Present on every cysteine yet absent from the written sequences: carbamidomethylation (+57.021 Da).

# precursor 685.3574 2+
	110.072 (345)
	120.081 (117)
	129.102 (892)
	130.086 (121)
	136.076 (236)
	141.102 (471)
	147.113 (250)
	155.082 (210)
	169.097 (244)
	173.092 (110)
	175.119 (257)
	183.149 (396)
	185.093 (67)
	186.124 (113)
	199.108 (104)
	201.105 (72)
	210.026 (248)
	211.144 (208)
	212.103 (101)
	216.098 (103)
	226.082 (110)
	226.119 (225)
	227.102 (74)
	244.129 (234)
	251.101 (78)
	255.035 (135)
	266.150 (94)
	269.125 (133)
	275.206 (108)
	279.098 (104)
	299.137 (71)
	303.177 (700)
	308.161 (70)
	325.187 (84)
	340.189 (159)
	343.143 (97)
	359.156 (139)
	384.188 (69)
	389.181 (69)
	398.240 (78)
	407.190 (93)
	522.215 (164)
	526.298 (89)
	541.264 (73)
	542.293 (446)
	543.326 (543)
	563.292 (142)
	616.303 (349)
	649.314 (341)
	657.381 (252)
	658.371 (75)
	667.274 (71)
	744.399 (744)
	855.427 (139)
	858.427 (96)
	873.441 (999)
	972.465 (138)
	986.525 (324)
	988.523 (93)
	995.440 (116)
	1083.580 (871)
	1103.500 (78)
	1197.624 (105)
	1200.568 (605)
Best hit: ATNPLESNPGTIR
Est. probability: 99%
Modified residues: none | Theoretical neutral mass: 1368.6997 Da | Matched intensity: 38% | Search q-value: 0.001 | Source protein: Nucleoside diphosphate kinase (DPMN_116739, A0A9D4KPC5) | Residues: 95-107 | Measured neutral mass: 1368.700 Da | Peptide ends: one end was not made by the enzyme | Residues the ladder does not order: A1-T2, S7-N8, P9-I12
Marked peaks: y1 175.12, y5 543.33, y7 744.40, y8 873.44, y9 986.53, y10 1083.58, y10^2+ 542.29, y11 1197.62, b2 173.09, b4 384.19, y5-17 526.30, y8-18 855.43, b2-18 155.08, b3-18 269.13, internal-SNP 299.14, internal-NPL 325.19, internal-PLE 340.19, internal-PLESN 541.26

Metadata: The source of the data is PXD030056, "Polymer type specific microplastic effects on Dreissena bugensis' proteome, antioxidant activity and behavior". Species: Dreissena rostriformis bugensis. Digestion enzyme: trypsin. The instrument was Q Exactive HF-X.